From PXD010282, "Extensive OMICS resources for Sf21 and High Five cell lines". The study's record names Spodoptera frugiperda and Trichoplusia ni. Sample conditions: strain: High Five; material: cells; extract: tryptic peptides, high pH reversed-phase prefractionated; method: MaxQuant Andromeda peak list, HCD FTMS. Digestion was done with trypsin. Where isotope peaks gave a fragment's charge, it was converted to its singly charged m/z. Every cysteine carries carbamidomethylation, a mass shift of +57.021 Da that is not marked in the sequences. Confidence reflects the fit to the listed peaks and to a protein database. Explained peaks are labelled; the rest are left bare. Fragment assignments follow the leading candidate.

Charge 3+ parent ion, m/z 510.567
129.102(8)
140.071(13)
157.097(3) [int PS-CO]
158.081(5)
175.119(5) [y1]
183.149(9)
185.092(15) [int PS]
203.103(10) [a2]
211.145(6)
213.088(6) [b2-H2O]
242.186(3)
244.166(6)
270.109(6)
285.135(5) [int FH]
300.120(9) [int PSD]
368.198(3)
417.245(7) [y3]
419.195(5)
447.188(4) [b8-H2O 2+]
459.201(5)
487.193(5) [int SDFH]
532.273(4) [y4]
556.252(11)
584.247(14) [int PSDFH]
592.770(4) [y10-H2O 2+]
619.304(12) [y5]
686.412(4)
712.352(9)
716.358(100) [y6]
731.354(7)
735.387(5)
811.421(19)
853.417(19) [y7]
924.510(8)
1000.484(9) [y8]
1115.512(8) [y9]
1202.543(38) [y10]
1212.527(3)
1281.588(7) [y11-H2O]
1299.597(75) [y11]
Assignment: ETPSDFHPSDLER (99%)
Formula: C65H96N18O25 | Calculated mass: 1528.6794 Da | Matched intensity: 73% | Taxon: Trichoplusia ni | Neutral mass: 1528.679 Da